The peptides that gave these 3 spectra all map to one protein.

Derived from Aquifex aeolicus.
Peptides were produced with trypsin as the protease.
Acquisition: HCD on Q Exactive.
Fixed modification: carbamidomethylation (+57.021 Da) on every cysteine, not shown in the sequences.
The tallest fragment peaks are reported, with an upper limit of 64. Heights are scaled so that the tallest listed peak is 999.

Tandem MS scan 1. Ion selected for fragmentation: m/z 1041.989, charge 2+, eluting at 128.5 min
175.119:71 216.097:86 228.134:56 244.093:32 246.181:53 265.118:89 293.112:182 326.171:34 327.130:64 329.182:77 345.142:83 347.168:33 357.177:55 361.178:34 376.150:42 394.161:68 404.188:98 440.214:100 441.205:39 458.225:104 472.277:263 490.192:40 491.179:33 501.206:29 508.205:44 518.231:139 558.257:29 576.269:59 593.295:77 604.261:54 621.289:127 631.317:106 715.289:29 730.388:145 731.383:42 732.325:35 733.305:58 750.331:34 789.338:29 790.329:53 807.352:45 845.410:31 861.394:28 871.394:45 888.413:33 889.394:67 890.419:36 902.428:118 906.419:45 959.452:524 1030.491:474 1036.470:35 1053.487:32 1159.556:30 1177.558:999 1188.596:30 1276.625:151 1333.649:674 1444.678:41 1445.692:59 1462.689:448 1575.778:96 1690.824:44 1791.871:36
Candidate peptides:
1. YETNLEGVFAGGDVINGGDR (99%)
Annotation:
175.119	y1
216.097	internal-TN
228.134	internal-NL
265.118	a2
293.112	b2
327.130	internal-ETN-H2O
329.182	internal-TNL
345.142	internal-ETN
347.168	y3
357.177	internal-NLE
376.150	b3-H2O
394.161	b3
404.188	y4
458.225	internal-ETNL
490.192	b4-H2O
491.179	b4-NH3
501.206	y5-NH3
508.205	b4
518.231	y5
593.295	a5
604.261	b5-NH3
621.289	b5
631.317	y6
730.388	y7
732.325	b6-H2O
733.305	b6-NH3
750.331	b6
789.338	b7-H2O
790.329	b7-NH3
807.352	b7
845.410	y8
888.413	b8-H2O
889.394	b8-NH3
902.428	y9
906.419	b8
959.452	y10
1030.491	y11
1036.470	b9-NH3
1053.487	b9
1159.556	y12-H2O
1177.558	y12
1276.625	y13
1333.649	y14
1444.678	y15-H2O
1445.692	y15-H2O M+1
1462.689	y15
1575.778	y16

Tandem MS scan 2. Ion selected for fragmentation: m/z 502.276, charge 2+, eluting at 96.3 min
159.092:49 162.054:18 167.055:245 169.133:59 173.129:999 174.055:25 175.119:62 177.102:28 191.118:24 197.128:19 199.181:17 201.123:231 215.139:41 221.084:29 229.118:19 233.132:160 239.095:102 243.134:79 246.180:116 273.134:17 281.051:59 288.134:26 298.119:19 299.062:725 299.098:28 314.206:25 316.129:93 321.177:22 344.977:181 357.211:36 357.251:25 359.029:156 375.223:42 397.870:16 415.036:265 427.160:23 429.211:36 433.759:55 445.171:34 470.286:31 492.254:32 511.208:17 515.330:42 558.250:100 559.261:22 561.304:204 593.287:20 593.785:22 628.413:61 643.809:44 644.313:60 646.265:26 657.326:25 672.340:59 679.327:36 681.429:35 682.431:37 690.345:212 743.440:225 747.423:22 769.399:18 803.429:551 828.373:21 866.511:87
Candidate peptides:
1. SIIEWEVK (99%)
Annotation:
159.092	imm. W
173.129	a2
201.123	b2
215.139	internal-IE-CO
229.118	internal-EV
243.134	internal-IE
246.180	y2
288.134	internal-EW-CO
298.119	internal-EW-H2O
314.206	b3
316.129	internal-EW
357.211	y3-H2O
375.223	y3
427.160	internal-EWE-H2O
429.211	internal-IEW
445.171	internal-EWE
561.304	y4
672.340	y5-H2O
690.345	y5
803.429	y6

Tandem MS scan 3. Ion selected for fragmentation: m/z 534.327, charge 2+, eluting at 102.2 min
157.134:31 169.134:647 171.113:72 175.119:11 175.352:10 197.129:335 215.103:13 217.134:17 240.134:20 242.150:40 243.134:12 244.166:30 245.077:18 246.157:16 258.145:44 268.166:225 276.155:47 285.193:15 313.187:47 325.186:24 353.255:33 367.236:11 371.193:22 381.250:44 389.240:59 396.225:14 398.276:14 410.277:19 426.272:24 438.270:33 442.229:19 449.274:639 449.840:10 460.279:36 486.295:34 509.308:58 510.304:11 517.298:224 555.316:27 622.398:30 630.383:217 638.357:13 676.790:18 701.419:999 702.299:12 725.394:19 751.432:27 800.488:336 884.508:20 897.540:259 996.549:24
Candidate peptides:
1. GLPVAIGALEK (99%)
Annotation:
169.134	internal-PV-CO
171.113	b2
197.129	internal-PV
242.150	internal-AIG
243.134	internal-LE
258.145	y2-H2O
268.166	b3
276.155	y2
313.187	internal-AIGA
367.236	b4
371.193	internal-GALE
381.250	internal-LPVA
389.240	y3
410.277	a5
438.270	b5
449.274	y9²⁺
460.279	y4
509.308	internal-PVAIGA
517.298	y5
630.383	y6
701.419	y7
800.488	y8
897.540	y9

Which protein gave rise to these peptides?
Glutamate synthase small subunit gltD (gltD, O67845).

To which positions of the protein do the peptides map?
GLPVAIGALEK (121-131), SIIEWEVK (204-211), YETNLEGVFAGGDVINGGDR (430-449).

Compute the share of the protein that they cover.
They cover 39 of 476 residues (8%).